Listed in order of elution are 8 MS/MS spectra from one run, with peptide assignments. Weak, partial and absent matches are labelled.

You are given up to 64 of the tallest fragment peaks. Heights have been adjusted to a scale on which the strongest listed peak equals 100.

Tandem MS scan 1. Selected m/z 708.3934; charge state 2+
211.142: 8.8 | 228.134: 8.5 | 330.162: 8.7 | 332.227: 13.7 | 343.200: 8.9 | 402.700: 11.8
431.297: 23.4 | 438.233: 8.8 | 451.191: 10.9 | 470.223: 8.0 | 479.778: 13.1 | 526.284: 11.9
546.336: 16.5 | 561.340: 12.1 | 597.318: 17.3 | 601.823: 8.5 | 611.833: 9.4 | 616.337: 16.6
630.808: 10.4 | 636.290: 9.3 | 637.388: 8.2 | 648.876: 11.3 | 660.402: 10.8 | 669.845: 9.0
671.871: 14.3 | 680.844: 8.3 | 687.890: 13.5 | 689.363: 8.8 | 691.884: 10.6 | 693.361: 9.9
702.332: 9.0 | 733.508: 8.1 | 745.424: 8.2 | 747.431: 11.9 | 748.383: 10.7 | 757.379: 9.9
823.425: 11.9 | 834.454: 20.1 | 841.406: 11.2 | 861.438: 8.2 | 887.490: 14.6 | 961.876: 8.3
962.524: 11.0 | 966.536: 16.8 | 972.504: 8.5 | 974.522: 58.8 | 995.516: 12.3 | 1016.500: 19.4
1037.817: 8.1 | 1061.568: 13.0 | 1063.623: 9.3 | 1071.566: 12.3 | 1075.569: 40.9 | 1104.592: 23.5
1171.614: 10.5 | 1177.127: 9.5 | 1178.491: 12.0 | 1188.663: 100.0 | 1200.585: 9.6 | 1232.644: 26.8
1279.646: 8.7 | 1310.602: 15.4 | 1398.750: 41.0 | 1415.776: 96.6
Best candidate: NILTSNNIDVK(+57.02)K - medium; NILTSNNIDVKK(+57.02) - very low
These differ only in where the modification sits.
Identified fragments, assuming the first:
332.227	y2
431.297	y3
887.490	y7
974.522	y8
1075.569	y9
1188.663	y10
228.134	b2
757.379	b7
1171.614	y10-NH3
1415.776	precursor

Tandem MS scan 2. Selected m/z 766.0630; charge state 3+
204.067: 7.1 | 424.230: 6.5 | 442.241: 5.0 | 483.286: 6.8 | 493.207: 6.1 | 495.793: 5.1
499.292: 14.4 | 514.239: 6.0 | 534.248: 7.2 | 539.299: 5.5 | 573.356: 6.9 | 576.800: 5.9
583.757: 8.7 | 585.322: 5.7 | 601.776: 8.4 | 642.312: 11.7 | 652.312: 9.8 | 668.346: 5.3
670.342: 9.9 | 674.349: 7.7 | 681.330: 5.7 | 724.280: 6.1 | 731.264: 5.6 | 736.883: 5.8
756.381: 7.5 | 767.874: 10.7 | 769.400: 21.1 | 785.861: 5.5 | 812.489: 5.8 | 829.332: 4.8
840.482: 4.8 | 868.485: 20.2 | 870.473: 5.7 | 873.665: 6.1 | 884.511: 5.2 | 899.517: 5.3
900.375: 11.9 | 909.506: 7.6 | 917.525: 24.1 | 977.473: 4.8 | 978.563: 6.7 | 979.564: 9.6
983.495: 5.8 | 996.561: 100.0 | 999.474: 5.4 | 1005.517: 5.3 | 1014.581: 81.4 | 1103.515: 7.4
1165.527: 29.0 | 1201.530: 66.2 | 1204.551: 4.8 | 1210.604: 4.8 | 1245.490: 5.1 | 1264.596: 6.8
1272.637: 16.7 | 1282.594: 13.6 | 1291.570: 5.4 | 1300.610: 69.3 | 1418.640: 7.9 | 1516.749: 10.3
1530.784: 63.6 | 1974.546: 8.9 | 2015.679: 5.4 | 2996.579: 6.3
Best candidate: unidentified

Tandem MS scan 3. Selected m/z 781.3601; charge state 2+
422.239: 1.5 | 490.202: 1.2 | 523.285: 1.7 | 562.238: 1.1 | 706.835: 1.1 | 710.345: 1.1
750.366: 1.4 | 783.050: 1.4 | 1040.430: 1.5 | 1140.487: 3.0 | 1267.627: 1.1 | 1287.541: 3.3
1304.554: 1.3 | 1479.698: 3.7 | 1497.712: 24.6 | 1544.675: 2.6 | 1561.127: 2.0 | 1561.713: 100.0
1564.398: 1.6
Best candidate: (+57.02)-M(+15.99)REWFSETFQK - very low; M(+15.99)RE(+57.02)WFSETFQK - very low
These differ only in where the modification sits.
Identified fragments, assuming the first:
422.239	y3
523.285	y4
490.202	b3
1140.487	b8
1287.541	b9
1561.713	precursor

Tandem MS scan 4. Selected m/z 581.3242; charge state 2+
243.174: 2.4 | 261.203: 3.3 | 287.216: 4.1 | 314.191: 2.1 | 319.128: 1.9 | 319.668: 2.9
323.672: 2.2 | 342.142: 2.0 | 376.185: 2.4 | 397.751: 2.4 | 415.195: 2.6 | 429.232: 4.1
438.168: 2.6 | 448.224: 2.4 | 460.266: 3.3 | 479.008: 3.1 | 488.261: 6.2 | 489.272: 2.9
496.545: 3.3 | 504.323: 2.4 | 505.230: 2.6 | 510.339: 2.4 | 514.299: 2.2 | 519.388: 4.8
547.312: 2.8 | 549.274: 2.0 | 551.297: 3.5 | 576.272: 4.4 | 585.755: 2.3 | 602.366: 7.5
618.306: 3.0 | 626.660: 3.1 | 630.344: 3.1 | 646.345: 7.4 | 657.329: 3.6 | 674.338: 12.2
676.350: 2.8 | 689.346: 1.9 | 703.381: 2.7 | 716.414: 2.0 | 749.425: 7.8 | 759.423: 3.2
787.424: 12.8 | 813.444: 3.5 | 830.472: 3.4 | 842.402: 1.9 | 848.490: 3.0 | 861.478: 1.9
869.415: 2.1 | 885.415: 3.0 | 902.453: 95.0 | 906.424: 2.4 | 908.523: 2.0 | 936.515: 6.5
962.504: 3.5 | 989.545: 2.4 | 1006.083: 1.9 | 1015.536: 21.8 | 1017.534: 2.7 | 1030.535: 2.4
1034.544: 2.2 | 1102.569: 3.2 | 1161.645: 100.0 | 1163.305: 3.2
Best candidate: RLW(+31.99)WLDLK - fairly high
Backbone bonds with an ion: 5 of 7 | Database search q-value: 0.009 | Protein's organism: Homo sapiens | Order not shown by the fragments: R1-W3
Identified fragments:
488.261	b3
674.338	b4
787.424	b5
902.453	b6
1015.536	b7
460.266	a3
646.345	a4
1161.645	precursor
415.195	WLD internal

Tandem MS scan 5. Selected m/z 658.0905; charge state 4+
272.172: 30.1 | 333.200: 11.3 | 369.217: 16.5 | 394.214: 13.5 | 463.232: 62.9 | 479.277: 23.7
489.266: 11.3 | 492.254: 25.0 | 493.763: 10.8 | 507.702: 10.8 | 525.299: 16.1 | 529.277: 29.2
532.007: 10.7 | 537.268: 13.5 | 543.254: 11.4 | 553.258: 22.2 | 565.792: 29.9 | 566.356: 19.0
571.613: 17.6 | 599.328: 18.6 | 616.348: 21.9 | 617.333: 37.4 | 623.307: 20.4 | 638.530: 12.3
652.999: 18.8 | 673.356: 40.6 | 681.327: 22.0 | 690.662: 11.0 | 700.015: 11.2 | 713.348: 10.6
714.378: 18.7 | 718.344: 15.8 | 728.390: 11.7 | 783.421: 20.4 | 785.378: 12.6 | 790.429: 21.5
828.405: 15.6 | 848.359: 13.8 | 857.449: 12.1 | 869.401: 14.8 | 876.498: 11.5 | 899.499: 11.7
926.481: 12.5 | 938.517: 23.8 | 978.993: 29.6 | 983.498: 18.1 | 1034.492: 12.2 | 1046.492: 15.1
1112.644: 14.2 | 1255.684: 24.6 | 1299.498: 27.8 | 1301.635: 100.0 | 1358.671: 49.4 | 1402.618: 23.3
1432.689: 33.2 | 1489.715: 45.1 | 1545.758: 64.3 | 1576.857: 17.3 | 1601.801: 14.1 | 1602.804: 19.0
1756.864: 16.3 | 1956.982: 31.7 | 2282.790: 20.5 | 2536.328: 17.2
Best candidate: (+57.02)-KYNPIPSVQLMGNGFHFLAGEPR - very low; K(+57.02)YNPIPSVQLMGNGFHFLAGEPR - very low
These differ only in where the modification sits.
Identified fragments, assuming the first:
272.172	y2
529.277	y5
926.481	y8
565.792	y10^2
1301.635	y12
1432.689	y13
1545.758	y14
1956.982	y18
978.993	y18^2
652.999	y18^3
463.232	b3
673.356	b5
857.449	b7
599.328	b10^2
828.405	y15-H2O^2
543.254	b4-NH3
938.517	b8-H2O

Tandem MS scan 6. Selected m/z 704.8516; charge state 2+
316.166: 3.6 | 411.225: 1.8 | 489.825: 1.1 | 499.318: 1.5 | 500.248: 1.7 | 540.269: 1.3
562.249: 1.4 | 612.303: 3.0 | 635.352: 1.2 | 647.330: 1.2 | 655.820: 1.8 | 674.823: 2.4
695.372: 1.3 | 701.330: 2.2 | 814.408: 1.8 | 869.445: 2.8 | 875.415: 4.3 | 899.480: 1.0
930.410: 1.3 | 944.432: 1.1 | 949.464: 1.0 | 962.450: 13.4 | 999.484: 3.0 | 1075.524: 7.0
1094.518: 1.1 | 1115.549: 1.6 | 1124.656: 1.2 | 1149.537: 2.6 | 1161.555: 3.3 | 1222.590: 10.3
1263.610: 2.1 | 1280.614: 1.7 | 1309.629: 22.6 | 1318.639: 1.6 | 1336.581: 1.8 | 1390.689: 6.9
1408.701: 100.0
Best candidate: VSFLSALEEYTK plus a sodium ion in place of a proton (+21.982 Da), site not determined - fairly high
Protein's organism: Homo sapiens
Identified fragments:
411.225	y3
540.269	y4
875.415	y7
962.450	y8
1075.524	y9
1222.590	y10
1309.629	y11
869.445	b8
1161.555	b10
944.432	y8-H2O
316.166	b3-H2O
1408.701	precursor

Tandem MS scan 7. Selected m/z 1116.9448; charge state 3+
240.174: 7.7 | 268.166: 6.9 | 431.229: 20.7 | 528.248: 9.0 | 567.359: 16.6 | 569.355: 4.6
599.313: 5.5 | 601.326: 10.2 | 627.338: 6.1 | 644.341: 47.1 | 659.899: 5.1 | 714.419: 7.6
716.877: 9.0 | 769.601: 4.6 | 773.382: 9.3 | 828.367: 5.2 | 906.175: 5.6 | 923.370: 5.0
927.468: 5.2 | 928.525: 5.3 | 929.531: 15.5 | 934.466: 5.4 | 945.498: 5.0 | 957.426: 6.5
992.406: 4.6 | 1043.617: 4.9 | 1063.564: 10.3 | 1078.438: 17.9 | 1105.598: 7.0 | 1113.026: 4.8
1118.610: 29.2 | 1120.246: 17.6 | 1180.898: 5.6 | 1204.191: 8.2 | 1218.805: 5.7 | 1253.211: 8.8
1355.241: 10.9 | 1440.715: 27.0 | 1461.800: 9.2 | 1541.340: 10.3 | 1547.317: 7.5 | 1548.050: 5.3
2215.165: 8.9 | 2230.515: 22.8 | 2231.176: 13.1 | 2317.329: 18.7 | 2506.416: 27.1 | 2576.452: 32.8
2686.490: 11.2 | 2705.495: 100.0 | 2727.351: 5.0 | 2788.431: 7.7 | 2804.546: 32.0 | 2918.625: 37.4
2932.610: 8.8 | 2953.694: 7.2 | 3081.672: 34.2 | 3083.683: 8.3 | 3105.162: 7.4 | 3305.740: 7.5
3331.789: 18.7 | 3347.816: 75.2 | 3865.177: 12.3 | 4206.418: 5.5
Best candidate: (+26.02)-QLYNVEATSYALLALLQLKDFDFVPPVVR - low
Identified fragments:
567.359	y5
928.525	y8
2317.329	y20
1253.211	y22^2
2576.452	y23
2705.495	y24
2804.546	y25
2918.625	y26
3081.672	y27
1541.340	y27^2
268.166	b2
431.229	b3
644.341	b5
773.382	b6
528.248	b4-NH3
240.174	a2

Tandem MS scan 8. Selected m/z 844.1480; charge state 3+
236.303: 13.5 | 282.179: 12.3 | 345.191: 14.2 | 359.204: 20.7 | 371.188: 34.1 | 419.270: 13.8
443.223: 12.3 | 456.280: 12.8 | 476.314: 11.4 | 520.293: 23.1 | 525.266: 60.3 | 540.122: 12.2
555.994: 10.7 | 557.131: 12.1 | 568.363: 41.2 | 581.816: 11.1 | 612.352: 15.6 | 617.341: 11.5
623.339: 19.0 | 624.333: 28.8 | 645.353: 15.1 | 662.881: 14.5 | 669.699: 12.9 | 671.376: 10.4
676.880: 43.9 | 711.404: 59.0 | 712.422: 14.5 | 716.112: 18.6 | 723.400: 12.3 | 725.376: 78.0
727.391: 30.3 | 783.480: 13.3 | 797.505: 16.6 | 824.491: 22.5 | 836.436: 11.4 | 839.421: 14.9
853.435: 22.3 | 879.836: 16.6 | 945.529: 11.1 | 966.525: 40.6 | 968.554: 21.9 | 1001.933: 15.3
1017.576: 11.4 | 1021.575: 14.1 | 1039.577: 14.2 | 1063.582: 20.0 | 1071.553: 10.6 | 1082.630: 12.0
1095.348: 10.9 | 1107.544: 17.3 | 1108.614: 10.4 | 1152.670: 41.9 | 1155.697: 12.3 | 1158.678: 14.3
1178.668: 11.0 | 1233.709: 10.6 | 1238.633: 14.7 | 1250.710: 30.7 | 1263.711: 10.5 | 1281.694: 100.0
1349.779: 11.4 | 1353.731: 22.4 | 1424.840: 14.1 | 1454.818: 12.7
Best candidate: (+57.02)-AELLQVLQSLEAVLIQTVYNTK - very low
Identified fragments:
525.266	y4
624.333	y5
725.376	y6
853.435	y7
966.525	y8
1178.668	y10
371.188	b3
711.404	b6
824.491	b7
1039.577	b9
1152.670	b10
1281.694	b11
1021.575	b9-H2O
1263.711	b11-H2O
456.280	LIQT internal

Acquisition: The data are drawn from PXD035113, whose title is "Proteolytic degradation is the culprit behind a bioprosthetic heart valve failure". Sample organism: Homo sapiens. Proteolytic enzyme: trypsin. The instrument used was maXis.